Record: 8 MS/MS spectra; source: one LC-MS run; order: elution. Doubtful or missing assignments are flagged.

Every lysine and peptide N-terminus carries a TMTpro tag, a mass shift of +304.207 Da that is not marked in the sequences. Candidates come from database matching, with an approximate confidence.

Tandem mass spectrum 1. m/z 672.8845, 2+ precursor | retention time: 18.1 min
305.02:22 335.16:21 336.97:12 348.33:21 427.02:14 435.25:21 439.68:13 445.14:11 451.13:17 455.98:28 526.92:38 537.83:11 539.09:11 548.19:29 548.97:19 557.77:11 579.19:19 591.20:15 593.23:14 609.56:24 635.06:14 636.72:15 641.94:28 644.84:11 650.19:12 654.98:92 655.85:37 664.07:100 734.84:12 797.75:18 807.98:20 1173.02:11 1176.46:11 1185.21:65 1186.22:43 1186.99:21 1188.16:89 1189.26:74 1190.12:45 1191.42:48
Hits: {"NESTASK": "outside chance, 30%"}
Interpreted peaks: y(1) (451.13); y(3) (609.56); b(2) (548.19); p-H2O²⁺ (664.07)

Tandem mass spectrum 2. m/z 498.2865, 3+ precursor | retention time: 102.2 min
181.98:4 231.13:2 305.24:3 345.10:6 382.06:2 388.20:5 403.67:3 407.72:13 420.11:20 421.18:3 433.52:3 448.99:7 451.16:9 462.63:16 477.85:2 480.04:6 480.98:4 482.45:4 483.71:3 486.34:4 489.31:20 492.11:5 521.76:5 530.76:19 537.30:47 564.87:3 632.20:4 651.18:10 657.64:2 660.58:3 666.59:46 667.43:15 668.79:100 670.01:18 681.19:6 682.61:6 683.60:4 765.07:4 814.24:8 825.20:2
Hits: none found

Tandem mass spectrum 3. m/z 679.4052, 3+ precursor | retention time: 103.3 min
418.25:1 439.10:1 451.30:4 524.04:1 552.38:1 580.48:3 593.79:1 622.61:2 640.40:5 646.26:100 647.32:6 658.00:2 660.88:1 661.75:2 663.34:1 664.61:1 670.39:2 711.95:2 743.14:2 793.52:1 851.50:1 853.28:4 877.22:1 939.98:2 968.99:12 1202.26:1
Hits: unassigned

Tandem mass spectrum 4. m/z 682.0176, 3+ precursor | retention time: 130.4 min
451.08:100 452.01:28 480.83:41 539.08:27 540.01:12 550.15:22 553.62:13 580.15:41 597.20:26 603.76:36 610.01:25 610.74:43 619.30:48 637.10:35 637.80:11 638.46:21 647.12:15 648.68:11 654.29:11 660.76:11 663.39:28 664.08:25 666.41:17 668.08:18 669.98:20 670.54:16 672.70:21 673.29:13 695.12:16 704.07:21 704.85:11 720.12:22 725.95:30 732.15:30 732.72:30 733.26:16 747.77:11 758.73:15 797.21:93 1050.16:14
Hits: {"HFPEFDESNWK": "uncertain, 45%"}
Interpreted peaks: y(1) (451.08); y(2) (637.10); b(7)²⁺ (603.76); b(10)²⁺ (797.21); y(2)-H2O (619.30); b(8)-H2O²⁺ (638.46); y(1) 13C (452.01)

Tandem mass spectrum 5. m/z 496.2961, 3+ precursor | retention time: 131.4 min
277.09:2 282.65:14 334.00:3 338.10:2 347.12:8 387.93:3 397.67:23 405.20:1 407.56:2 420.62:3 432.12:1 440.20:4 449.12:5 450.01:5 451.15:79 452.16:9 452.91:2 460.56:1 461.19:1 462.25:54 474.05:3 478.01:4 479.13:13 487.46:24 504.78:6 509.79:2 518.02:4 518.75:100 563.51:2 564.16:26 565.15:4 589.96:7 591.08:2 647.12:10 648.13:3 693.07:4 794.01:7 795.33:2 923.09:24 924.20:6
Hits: {"DGIGFEIK": "favoured, 75%", "NLDFELK": "outside chance, 15%"}
Different peptides fit this precursor.
Interpreted peaks under the best match: y(1) (451.15); y(2) (564.16); y(2)²⁺ (282.65); y(3) (693.07); y(3)²⁺ (347.12); y(4)²⁺ (420.62); b(3) (589.96); b(4) (647.12); b(5) (794.01); b(5)²⁺ (397.67); b(6) (923.09); b(6)²⁺ (462.25); b(7)²⁺ (518.75); b(6)-H2O²⁺ (452.91); y(1) 13C (452.16); y(2) 13C (565.15); b(3) 13C (591.08); b(4) 13C (648.13); b(6) 13C (924.20)

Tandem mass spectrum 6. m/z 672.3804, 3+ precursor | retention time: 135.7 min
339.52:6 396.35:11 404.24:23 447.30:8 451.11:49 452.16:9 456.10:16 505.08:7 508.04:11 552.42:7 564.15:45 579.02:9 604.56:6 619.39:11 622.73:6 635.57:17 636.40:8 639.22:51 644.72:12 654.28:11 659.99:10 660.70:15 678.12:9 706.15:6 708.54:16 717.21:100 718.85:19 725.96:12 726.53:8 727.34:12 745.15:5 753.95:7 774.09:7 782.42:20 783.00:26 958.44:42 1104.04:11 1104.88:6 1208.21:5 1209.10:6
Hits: {"LLEGASDNPSYLK": "probable, 85%"}
Mods: only the fixed ones
Monoisotopic mass: 2014.1232 Da
Interpreted peaks: y(1) (451.11); y(2) (564.15); y(3) (727.34); y(5)²⁺ (456.10); y(10)²⁺ (678.12); b(3) (659.99); b(4) (717.21); b(10)²⁺ (644.72); b(11)²⁺ (726.53); b(12)²⁺ (783.00); b(10)-H2O²⁺ (635.57); y(1) 13C (452.16)

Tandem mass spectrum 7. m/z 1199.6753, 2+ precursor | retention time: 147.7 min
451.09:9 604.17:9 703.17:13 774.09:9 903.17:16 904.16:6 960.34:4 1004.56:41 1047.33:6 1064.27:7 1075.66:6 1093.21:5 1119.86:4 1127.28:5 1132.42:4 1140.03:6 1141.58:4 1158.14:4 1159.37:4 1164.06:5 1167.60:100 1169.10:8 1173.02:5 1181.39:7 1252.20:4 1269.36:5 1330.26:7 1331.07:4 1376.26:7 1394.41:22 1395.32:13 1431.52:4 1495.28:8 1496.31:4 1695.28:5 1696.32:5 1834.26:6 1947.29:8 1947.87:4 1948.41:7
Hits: unidentified

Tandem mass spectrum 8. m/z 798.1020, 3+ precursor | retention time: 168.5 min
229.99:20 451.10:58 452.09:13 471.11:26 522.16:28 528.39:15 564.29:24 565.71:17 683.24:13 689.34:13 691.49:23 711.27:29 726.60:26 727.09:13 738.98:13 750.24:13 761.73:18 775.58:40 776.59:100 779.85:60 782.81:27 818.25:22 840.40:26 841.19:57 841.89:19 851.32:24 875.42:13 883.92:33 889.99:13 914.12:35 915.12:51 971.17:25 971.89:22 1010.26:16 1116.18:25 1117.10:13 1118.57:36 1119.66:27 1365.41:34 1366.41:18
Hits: {"SYDRDDAVGVAVEFLK": "probable, 90%"}
Mods: only the fixed ones
Monoisotopic mass: 2391.2931 Da
From protein: Gp2.31 (2.31, B6V2Z5)
Interpreted peaks: y(1) (451.10); y(2) (564.29); y(3) (711.27); y(4) (840.40); y(6) (1010.26); y(11)²⁺ (726.60); b(5)²⁺ (471.11); b(12)²⁺ (776.59); b(13)²⁺ (841.19); b(14)²⁺ (915.12); b(15)²⁺ (971.17); b(10)-NH3²⁺ or b(10)-H2O²⁺ (683.24); y(1) 13C (452.09)

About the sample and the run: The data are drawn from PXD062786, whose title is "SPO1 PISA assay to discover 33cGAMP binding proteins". Biological source: Bacillus phage SPO1. The digesting enzyme was trypsin. Run on Orbitrap Eclipse, fragmented with CID. The fragment scans are low resolution (about ±0.5 m/z).